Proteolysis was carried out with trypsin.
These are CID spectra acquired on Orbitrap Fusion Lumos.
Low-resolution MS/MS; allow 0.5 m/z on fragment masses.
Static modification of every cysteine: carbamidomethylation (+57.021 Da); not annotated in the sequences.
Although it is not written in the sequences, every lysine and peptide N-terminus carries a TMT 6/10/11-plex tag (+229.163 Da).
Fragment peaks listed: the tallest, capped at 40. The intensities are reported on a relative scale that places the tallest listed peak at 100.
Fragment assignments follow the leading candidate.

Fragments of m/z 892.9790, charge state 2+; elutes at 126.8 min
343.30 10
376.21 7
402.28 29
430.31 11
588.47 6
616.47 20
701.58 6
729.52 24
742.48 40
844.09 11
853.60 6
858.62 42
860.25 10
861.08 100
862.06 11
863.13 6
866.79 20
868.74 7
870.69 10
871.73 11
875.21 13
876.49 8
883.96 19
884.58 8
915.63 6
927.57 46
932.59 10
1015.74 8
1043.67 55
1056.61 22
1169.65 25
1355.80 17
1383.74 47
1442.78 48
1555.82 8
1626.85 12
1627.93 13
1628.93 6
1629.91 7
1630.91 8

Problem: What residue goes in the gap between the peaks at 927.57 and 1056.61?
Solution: The spacing comes out at 129.04. That corresponds to glutamate (E), residue mass 129.04.

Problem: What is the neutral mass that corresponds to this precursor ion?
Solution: It comes to 1783.943 Da, via (m/z − 1.00728) × 2.

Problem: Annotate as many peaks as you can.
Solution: 1043.67 b7 | 1442.78 y13 | 1383.74 b10 | 927.57 y9 | 858.62 b5 | 742.48 y7 | 402.28 y4 | 1169.65 y11 | 729.52 b4 | 1056.61 y10 | 616.47 b3 | 883.96 precursor-H2O^2+ | 1355.80 y12 | 430.31 b2 | 870.69 y8 | 343.30 b1 | 1015.74 a7 | 701.58 a4 | 915.63 b6 | 588.47 a3 | 853.60 y8-NH3

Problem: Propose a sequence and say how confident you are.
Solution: ISWLEGQPQDAVGR, 99%